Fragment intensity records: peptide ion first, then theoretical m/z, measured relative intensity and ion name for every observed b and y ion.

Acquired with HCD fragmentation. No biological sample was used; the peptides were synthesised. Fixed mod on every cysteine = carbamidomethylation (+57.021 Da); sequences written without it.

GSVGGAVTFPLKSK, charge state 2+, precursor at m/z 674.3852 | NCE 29
145.0608	7 = b2
147.1128	10 = y1
234.1448	37 = y2
244.1292	8 = b3
301.1506	20 = b4
358.1721	6 = b5
362.2398	22 = y3
410.7500	2 = y7^2+
429.2092	22 = b6
460.2842	6 = y8^2+
475.3239	5 = y4
495.8028	6 = y9^2+
524.3135	24 = y10^2+
528.2776	12 = b7
552.8242	89 = y11^2+
572.3766	100 = y5
601.3324	2 = b13^2+
602.3585	63 = y12^2+
629.3253	7 = b8
645.8745	11 = y13^2+
719.4450	39 = y6
776.3937	6 = b9
820.4927	99 = y7
873.4465	1 = b10
919.5612	61 = y8
986.5306	2 = b11
990.5983	21 = y9
1047.6198	34 = y10
1104.6411	77 = y11
1114.6255	2 = b12
1201.6576	2 = b13
1203.7096	3 = y12

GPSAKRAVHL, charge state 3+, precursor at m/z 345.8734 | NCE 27
132.1019	9 = y1
155.0815	11 = b2
269.1608	9 = y2
362.2348	11 = y6^2+
397.7534	12 = y7^2+
439.2664	7 = y4
441.2694	100 = y8^2+
452.7592	25 = b9^2+
489.7958	7 = y9^2+
595.3674	2 = y5
723.4624	2 = y6
767.4523	1 = b8

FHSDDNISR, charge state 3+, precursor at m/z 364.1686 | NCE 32
175.1190	24 = y1
188.1212	1 = y3^2+
244.1004	1 = b4^2+
262.1510	100 = y2
285.1346	48 = b2
372.1666	7 = b3
375.2350	11 = y3
487.1936	9 = b4
489.2780	1 = y4
602.2205	7 = b5
716.2634	5 = b6

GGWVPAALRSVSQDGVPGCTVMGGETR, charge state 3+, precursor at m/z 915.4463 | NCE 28
175.1190	12 = y1
276.1666	13 = y2
301.1295	54 = b3
400.1979	15 = b4
519.2521	12 = y5
582.7604	60 = y11^2+
639.3250	5 = b7
650.2927	17 = y6
741.3784	7 = b15^2+
749.3610	10 = y7
850.4088	14 = y8
996.9649	4 = y19^2+
1010.4394	7 = y9
1053.5070	4 = y20^2+
1067.4608	8 = y10
1089.0255	3 = y21^2+
1124.5441	3 = y22^2+
1164.5135	96 = y11
1173.0704	100 = y23^2+
1181.6426	23 = b12
1222.6046	7 = y24^2+
1263.5820	4 = y12
1320.6035	10 = y13
1424.7281	3 = b14
1481.7495	6 = b15
1580.8180	22 = b16

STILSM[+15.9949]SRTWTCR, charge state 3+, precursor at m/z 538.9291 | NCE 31
175.1190	13 = y1
189.0870	17 = b2
302.1711	4 = b3
415.2551	1 = b4
436.1973	2 = y3
483.7323	3 = y7^2+
557.2501	7 = y8^2+
600.7661	66 = y9^2+
657.3081	100 = y10^2+
713.8501	59 = y11^2+
723.3243	3 = y5
764.3740	3 = y12^2+